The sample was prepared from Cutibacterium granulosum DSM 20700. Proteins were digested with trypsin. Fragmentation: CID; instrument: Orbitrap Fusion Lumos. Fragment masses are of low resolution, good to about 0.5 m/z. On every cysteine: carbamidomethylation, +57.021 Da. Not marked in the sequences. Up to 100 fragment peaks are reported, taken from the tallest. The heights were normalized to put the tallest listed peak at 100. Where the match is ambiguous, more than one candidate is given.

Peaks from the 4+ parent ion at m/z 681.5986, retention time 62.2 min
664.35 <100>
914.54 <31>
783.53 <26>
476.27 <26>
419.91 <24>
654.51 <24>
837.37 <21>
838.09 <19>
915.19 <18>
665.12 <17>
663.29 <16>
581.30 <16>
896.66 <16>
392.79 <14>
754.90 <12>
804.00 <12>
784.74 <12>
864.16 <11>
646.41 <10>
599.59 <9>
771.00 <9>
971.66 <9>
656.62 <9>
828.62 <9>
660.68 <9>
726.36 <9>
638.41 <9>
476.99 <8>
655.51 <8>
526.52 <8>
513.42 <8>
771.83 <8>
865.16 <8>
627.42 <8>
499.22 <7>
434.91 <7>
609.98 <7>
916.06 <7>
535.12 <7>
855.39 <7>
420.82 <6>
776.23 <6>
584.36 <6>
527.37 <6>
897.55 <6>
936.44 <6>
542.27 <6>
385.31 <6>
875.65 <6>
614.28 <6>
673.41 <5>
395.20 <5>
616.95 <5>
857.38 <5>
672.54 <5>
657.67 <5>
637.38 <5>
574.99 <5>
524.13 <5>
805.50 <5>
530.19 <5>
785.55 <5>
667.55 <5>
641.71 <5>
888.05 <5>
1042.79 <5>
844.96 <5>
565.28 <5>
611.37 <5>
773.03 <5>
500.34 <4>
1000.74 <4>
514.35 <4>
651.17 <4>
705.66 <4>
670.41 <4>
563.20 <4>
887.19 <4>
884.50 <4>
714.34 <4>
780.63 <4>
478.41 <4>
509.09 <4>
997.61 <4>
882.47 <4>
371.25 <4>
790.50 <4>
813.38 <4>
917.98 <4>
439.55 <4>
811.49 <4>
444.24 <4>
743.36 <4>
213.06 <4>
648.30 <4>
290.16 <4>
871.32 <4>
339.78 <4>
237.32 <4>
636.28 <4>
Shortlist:
1. AKEAIAAAGITADDLDVFIPHQAN[Deamidated]DR (50%)
2. AKEAIAAAGITADDLDVFIPHQ[Deamidated]ANDR (40%)
Too few site-determining ions to place the modification firmly.
Precursor neutral mass: 2722.365 Da
Fragment annotation, taking the likeliest candidate:
ion	m/z
y2	290.16
y4	476.27
y7(2+)	419.91
y10(2+)	599.59
y13(2+)	771.00
y14(2+)	828.62
y15(2+)	864.16
y16(2+)	914.54
b5	513.42
b6	584.36
b8	726.36
b9	783.53
b10	896.66
b11	997.61
b7-NH3	638.41
b16-H2O(2+)	754.90
b10 M+1	897.55